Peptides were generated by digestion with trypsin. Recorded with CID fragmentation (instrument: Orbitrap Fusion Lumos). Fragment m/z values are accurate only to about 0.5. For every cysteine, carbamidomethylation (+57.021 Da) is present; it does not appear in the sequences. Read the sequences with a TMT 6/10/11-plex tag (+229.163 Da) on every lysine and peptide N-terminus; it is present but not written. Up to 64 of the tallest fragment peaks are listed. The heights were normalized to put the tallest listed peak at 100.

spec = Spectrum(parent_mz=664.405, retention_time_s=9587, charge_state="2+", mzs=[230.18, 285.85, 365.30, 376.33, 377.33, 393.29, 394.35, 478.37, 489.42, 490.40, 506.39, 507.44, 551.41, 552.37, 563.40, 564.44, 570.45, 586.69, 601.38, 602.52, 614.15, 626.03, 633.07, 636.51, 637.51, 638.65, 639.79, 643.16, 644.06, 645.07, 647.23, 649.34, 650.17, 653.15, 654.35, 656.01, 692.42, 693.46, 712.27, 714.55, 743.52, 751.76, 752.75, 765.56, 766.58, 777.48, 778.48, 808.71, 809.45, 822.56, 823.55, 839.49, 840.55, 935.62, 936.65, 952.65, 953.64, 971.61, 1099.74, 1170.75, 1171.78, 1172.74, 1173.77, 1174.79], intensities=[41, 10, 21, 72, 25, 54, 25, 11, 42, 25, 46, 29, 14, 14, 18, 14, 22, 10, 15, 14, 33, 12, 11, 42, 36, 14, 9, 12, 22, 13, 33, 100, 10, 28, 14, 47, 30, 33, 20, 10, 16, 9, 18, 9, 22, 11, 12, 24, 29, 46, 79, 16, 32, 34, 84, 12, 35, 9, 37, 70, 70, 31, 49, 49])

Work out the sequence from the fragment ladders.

Precursor m/z 664.405 at 2+ works out to 1326.795 Da neutral mass.

y ladder from the C-terminus, baseline water + proton = 19.018:
y1 376.33: +357.31 = K(+229.16)
y2 489.42: +113.09 = L/I
y3 636.51: +147.09 = F
y4 765.56: +129.05 = E
y5 822.56: +57.00 = G
y6 935.62: +113.06 = L/I
Between the last y ion and the whole peptide (MH+): 392.18 = Y with the terminal +229.16

Stepping through the b ions from the N-terminus, beginning from a proton (1.007):
b1 393.29: +392.28 = Y with the terminal +229.16
b2 506.39: +113.10 = L/I
b3 563.40: +57.01 = G
b4 692.42: +129.02 = E
b5 839.49: +147.07 = F
b6 952.65: +113.16 = L/I
End of the b ladder to MH+ - H2O: 357.14 = K(+229.16)

We match the spectrum to YLGEFLK, calculated mass 1326.795 Da. These steps cannot tell L from I.

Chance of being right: 0.99
Explained peaks: 376.33 y1, 393.29 b1, 506.39 b2, 822.56 y5, 489.42 y2, 636.51 y3, 935.62 y6, 692.42 b4, 377.33 y1 13C, 365.30 a1, 563.40 b3, 839.49 b5, 952.65 b6, 478.37 a2, 765.56 y4